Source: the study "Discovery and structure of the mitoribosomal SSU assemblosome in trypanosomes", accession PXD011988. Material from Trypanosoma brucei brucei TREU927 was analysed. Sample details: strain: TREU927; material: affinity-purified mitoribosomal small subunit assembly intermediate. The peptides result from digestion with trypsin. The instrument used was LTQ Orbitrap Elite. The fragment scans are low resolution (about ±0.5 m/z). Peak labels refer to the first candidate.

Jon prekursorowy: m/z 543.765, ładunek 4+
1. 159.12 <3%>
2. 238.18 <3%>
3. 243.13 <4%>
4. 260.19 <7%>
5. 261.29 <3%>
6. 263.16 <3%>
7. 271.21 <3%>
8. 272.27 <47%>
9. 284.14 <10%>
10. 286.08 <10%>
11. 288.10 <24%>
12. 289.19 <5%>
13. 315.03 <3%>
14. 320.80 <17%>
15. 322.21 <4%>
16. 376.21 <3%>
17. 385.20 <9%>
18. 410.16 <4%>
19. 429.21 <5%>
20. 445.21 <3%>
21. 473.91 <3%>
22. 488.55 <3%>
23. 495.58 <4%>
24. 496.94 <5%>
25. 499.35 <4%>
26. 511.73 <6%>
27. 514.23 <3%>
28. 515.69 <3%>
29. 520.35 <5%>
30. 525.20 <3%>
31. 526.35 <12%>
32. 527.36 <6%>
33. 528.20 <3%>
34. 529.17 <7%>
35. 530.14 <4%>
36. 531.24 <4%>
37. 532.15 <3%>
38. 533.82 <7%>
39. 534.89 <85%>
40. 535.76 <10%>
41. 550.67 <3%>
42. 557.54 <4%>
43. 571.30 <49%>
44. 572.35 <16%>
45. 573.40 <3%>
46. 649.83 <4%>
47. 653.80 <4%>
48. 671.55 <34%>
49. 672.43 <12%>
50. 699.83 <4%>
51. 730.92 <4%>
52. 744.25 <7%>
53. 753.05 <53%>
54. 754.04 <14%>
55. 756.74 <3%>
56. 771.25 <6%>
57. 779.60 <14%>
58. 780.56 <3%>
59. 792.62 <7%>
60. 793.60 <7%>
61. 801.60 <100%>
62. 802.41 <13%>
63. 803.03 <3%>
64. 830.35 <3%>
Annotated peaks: no ion series assigned
Putative IDs: unidentified
Precursor neutral mass: 2171.031 Da